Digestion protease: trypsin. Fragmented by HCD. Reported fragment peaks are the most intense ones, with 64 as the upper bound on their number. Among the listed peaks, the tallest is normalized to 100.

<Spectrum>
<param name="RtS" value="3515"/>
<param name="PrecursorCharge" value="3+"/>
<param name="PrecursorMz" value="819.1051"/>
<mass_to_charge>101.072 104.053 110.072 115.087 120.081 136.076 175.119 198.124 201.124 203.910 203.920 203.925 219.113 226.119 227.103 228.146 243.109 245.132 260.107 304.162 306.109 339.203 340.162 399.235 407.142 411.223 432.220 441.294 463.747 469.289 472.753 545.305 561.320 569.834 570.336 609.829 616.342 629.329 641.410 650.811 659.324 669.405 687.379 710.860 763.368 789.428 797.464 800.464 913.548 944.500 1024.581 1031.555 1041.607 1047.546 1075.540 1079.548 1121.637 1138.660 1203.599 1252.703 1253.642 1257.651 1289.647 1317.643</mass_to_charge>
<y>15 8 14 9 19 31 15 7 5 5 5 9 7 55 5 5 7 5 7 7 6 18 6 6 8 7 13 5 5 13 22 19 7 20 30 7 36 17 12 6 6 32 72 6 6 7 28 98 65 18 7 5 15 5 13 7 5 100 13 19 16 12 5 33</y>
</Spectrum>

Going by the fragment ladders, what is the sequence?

A precursor at m/z 819.1051 with charge 3+ means a neutral mass of 2454.293 Da.

y series read C-terminus first; origin at water plus a proton (19.018):
y1 175.119: +156.101 = R
y2 304.162: +129.043 = E
y3 432.220: +128.058 = Q
y4 545.305: +113.085 = L/I
y5 616.342: +71.037 = A
y6 687.379: +71.037 = A
y7 800.464: +113.085 = L/I
y8 913.548: +113.084 = L/I
y9 1041.607: +128.059 = Q
y10 1138.660: +97.053 = P
y11 1252.703: +114.043 = N
From: last y ion; to: whole peptide (MH+); difference: 1202.60 = an open gap

With a proton (1.007) as the starting point, the b ladder from the N-terminus reads:
b2 228.146: +227.139 = a gap consistent with A + R, or L/I + N, or Q + V
b4 469.289: +241.143 = a gap consistent with L/I + Q
b5 570.336: +101.047 = T
b6 669.405: +99.069 = V
b7 797.464: +128.059 = Q
b8 944.500: +147.036 = M(+15.99)
b9 1075.540: +131.040 = M
b10 1203.599: +128.059 = Q
b11 1317.643: +114.044 = N

Partial sequence: <227.139><241.143>TVQM(+15.99)MQNPQLLAALQER. L stands for leucine or isoleucine, which have the same mass.

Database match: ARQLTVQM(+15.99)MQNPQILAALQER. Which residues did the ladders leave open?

The gap of 227.139 is AR, calculated 227.138.
The gap of 241.143 is QL, calculated 241.143.
Calculated mass 2454.284 Da; observed 2454.293 Da.

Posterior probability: 99%
Peak assignments: 101.072 = imm. Q, 104.053 = imm. M, 175.119 = y1, 198.124 = int. PQ-CO, 201.124 = int. TV, 226.119 = int. PQ, 228.146 = b2, 243.109 = int. QN, 260.107 = int. MQ, 304.162 = y2, 339.203 = int. PQI, 340.162 = int. QNP, 399.235 = b7^2+, 407.142 = int. QM(+15.99)M, 432.220 = y3, 441.294 = a4, 463.747 = b8-H2O^2+, 469.289 = b4, 472.753 = b8^2+, 545.305 = y4, 561.320 = y10-NH3^2+, 569.834 = y10^2+, 570.336 = b5, 616.342 = y5, 641.410 = a6, 650.811 = b11-NH3^2+, 659.324 = b11^2+, 669.405 = b6, 687.379 = y6, 763.368 = b13-NH3^2+, 797.464 = b7, 800.464 = y7, 913.548 = y8, 944.500 = b8, 1024.581 = y9-NH3, 1041.607 = y9, 1047.546 = a9, 1075.540 = b9, 1121.637 = y10-NH3, 1138.660 = y10, 1203.599 = b10, 1252.703 = y11, 1253.642 = b11-CH4SO, 1289.647 = a11, 1317.643 = b11